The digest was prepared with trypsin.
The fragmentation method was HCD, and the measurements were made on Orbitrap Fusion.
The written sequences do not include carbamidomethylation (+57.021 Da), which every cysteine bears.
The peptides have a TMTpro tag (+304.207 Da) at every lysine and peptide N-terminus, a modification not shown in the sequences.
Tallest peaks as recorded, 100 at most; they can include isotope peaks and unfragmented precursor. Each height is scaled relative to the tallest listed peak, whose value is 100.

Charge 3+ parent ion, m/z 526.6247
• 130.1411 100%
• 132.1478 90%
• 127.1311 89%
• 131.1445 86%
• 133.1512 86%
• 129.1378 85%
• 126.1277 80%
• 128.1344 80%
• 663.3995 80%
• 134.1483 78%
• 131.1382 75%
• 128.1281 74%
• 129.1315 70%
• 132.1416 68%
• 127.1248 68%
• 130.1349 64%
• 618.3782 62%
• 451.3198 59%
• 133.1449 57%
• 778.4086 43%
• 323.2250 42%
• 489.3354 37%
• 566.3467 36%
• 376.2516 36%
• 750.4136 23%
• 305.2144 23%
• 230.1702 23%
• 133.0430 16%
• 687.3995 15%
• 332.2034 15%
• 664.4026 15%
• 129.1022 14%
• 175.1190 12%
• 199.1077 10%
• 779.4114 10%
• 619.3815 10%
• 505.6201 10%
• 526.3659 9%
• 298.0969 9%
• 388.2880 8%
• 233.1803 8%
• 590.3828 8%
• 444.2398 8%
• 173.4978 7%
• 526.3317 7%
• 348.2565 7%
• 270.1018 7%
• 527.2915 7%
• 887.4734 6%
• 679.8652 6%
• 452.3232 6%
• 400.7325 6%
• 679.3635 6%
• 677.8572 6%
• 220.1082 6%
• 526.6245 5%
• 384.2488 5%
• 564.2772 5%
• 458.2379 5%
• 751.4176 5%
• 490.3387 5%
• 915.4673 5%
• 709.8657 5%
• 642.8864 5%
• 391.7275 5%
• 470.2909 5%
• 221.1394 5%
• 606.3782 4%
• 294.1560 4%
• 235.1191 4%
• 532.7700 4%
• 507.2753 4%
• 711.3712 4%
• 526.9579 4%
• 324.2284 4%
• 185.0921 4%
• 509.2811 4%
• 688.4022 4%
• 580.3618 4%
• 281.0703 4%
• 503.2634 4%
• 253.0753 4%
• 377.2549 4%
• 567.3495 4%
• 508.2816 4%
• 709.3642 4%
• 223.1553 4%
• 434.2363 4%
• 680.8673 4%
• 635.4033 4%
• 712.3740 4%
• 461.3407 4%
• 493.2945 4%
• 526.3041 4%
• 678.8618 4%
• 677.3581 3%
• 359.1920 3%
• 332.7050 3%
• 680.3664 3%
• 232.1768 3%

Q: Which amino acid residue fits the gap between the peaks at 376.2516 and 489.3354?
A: Gap 113.0838: leucine or isoleucine (L/I), residue mass 113.0841.

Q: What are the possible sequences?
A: ALECHPDK
Match probability: 0.99
Competing matches: none found

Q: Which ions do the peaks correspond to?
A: 451.32: y1; 566.35: y2; 663.40: y3; 332.20: y3 2+; 400.73: y4 2+; 376.25: b1; 489.34: b2; 618.38: b3; 778.41: b4; 915.47: b5; 458.24: b5 2+; 564.28: b7 2+; 391.73: y4-H2O 2+; 348.26: a1; 461.34: a2; 590.38: a3; 750.41: a4; 887.47: a5; 526.62: precursor 3+; 235.12: int(HP); 270.10: int(CH-CO); 298.10: int(CH); 133.04: Imm-C(cam); 305.21: intact tag; 126.13: tag reporter; 127.12: tag reporter; 127.13: tag reporter; 128.13: tag reporter; 128.13: tag reporter; 129.13: tag reporter; 129.14: tag reporter; 130.13: tag reporter; 130.14: tag reporter; 131.14: tag reporter; 131.14: tag reporter; 132.14: tag reporter; 132.15: tag reporter; 133.14: tag reporter; 133.15: tag reporter; 134.15: tag reporter; 332.71: y3 2+ isotope; 377.25: b1 isotope; 452.32: y1 isotope; 490.34: b2 isotope; 526.96: precursor 3+ isotope; 527.29: precursor 3+ 2nd isotope; 567.35: y2 isotope; 619.38: b3 isotope; 664.40: y3 isotope; 751.42: a4 isotope; 779.41: b4 isotope

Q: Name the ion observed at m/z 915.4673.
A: For m/z 915.4673, the assignment is b5: the first 5 residues (ALECH), charge 1+.